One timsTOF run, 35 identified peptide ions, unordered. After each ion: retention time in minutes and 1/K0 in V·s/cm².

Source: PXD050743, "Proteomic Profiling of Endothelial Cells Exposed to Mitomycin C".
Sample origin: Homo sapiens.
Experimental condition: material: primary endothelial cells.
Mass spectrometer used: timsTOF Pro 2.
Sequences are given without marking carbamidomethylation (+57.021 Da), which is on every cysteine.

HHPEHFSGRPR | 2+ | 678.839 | 5.4 min | 0.966
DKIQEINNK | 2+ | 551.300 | 7.6 min | 0.864
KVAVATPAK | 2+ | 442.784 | 7.6 min | 0.806
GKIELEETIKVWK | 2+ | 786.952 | 33.6 min | 1.059
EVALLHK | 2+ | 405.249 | 13.4 min | 0.764
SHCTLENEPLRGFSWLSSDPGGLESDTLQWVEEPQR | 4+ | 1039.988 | 58.7 min | 0.977
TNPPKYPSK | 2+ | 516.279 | 7.1 min | 0.876
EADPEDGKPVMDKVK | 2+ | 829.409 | 11.2 min | 1.068
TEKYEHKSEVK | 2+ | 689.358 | 2.6 min | 0.962
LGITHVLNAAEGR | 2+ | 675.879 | 27.2 min | 1.027
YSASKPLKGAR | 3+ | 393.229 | 6.5 min | 0.751
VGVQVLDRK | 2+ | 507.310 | 14.5 min | 0.866
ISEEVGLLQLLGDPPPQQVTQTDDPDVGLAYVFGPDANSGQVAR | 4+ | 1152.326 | 62.3 min | 1.196
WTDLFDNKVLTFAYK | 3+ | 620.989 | 54.8 min | 0.871
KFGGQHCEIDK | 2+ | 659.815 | 7.0 min | 0.925
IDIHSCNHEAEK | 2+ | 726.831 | 7.4 min | 1.001
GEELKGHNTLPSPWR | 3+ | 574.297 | 21.8 min | 0.822
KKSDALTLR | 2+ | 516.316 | 8.8 min | 0.871
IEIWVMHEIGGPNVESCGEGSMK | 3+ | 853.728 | 48.4 min | 0.958
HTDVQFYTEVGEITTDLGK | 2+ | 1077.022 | 50.0 min | 1.230
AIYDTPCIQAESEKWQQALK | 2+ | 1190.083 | 43.2 min | 1.275
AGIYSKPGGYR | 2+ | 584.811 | 10.2 min | 0.915
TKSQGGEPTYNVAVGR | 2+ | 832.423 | 13.5 min | 1.061
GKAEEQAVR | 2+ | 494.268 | 5.1 min | 0.827
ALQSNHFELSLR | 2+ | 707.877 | 29.9 min | 1.051
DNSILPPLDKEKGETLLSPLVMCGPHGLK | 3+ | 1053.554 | 53.4 min | 1.257
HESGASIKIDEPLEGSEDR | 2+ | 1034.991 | 21.2 min | 1.166
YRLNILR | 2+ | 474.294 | 23.7 min | 0.841
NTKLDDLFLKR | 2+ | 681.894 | 28.6 min | 0.993
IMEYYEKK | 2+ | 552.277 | 11.1 min | 0.900
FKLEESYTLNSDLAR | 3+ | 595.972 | 34.4 min | 0.851
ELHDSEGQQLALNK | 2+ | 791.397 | 14.6 min | 1.049
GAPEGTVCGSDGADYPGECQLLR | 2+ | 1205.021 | 31.5 min | 1.234
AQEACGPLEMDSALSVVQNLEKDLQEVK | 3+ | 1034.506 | 62.8 min | 1.084
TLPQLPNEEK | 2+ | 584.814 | 22.2 min | 0.898